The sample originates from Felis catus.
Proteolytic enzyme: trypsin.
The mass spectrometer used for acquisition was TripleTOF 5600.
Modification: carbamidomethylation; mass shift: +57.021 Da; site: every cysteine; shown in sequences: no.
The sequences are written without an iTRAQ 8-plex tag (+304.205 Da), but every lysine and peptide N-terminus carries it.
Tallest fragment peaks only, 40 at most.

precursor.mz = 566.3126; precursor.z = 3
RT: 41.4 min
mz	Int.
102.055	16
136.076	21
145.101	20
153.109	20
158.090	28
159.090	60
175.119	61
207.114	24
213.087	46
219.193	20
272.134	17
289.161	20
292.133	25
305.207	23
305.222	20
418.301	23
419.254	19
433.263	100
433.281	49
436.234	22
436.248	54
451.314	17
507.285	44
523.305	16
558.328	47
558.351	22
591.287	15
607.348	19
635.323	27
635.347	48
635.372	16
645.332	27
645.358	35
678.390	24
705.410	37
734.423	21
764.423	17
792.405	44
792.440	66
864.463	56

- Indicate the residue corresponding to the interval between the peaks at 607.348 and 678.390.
  The spacing of 71.042 matches alanine (A), whose residue mass is 71.037.

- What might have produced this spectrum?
  MAQVVGEATFIAR, probability 98%

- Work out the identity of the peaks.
  175.119 is y1, 607.348 is y5, 678.390 is y6, 864.463 is y8, 436.248 is b1, 507.285 is b2, 635.347 is b3, 734.423 is b4, 158.090 is y1-17, 102.055 is imm E

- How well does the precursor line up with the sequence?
  By calculation the m/z is 566.3168, which means an error of -7.4 ppm.

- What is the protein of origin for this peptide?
  HEAT repeat containing 5B (HEATR5B, A0ABI7XKW5), residues 879 to 891.

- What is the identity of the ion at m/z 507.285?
  Peak at m/z 507.285, assigned b2: the first 2 residues (MA), charge 1+.

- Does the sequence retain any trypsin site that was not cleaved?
  The peptide contains none.